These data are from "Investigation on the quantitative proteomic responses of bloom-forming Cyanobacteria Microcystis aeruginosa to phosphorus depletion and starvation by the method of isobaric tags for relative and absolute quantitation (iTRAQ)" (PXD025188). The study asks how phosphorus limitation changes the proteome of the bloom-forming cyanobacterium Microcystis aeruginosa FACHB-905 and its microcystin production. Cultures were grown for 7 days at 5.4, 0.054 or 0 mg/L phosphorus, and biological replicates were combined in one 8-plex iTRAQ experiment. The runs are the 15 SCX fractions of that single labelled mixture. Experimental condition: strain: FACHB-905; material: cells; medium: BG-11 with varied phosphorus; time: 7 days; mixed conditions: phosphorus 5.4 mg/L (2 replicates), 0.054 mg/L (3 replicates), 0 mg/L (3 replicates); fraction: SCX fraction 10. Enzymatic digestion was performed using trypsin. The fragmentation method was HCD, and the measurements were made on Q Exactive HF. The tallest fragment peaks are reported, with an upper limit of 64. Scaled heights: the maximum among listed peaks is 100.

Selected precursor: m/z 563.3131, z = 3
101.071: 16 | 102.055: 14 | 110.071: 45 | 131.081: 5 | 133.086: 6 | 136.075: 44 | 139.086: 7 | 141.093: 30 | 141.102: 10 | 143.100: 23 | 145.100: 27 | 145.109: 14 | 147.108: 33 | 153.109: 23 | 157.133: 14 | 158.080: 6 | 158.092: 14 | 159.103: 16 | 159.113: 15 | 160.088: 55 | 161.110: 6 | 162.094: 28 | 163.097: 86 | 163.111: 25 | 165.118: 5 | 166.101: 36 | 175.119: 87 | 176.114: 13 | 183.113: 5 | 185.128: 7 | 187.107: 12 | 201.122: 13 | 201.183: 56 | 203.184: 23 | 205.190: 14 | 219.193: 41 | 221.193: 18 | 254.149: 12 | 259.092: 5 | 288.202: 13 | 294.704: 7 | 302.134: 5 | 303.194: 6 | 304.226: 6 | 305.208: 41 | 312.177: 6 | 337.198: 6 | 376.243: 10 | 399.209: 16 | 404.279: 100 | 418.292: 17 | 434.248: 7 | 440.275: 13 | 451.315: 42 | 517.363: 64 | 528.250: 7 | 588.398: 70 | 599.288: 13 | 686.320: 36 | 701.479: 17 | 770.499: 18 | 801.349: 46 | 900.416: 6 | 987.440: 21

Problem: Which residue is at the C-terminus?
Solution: It is arginine (R).

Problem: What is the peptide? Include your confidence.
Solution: [+304.2054]-VIALSVDSAESHR (confidence 99%)

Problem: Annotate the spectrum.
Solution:
| m/z | ion |
|---|---|
| 102.06 | E immonium |
| 110.07 | H immonium |
| 158.09 | y1-NH3 |
| 175.12 | y1 |
| 302.13 | internal-SVD |
| 312.18 | y2 |
| 399.21 | y3 |
| 404.28 | b1 |
| 517.36 | b2 |
| 528.25 | y4 |
| 588.40 | b3 |
| 599.29 | y5 |
| 686.32 | y6 |
| 701.48 | b4 |
| 770.50 | b5-H2O |
| 801.35 | y7 |
| 900.42 | y8 |
| 987.44 | y9 |

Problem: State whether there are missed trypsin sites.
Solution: None.

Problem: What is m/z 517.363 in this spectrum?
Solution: The ion at m/z 517.363 is b2, corresponding to the first 2 residues (VI), charge 1+.